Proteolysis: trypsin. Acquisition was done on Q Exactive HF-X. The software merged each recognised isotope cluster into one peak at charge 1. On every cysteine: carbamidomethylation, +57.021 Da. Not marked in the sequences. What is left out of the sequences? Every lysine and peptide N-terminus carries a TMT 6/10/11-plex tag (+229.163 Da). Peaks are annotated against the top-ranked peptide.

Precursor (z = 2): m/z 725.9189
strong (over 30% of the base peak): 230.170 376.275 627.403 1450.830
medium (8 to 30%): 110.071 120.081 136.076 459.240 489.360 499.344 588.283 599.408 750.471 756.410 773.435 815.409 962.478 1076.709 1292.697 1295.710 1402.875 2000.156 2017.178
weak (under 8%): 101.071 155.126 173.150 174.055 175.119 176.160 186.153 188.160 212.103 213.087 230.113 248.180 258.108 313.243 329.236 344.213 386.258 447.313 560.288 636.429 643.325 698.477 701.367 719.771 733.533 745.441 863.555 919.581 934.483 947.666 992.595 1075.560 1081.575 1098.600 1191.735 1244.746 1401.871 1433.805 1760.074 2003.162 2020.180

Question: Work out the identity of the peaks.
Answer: y1 +K 376.275 | y2 +L 489.360 | y3 +F 636.429 | y4 +N 750.471 | y5 +I 863.555 | y6 +E 992.595 | b1 +N 344.213 | b2 +D 459.240 | b3 +E 588.283 | b4 +I 701.367 | b5 +N 815.409 | b6 +F 962.478 | b7 +L 1075.560 | a3 560.288 | a6 934.483 | precursor 1450.830 | immonium F 120.081 | tag ion 230.170

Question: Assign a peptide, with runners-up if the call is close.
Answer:
- NDEINFLK, probability 99%